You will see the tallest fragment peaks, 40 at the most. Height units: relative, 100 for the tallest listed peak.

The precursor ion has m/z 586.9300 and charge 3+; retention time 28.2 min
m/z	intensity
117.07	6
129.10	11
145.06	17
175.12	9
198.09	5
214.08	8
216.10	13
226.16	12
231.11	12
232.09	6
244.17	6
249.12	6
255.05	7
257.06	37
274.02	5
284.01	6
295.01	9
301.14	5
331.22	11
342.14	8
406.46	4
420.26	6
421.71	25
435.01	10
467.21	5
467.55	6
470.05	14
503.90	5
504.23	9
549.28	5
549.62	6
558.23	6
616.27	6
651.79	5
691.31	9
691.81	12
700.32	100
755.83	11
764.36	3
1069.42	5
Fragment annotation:
117.07,a2+
145.06,b2+
175.12,y1+
198.09,SQ-H2O internal
214.08,b3-H2O+
216.10,SQ internal
232.09,b3+
331.22,y2+
342.14,b4-H2O+
616.27,y9++
651.79,y10++
691.31,y11-H2O++
691.81,y11-NH3++
700.32,y11++
755.83,y12-NH3++
Candidate: SGSQPAC[+57.0215]LDHMQ[+0.9840]DRR - 99%
Calculated mass: 1757.7574 Da
Precursor error: +6.1 ppm
Intensity explained: 50%
Backbone bonds with an ion: 7 of 14
Observed mass: 1757.768 Da

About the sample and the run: In terms of species, the sample is from Homo sapiens. Protease used: trypsin. The peptide ions were fragmented by HCD.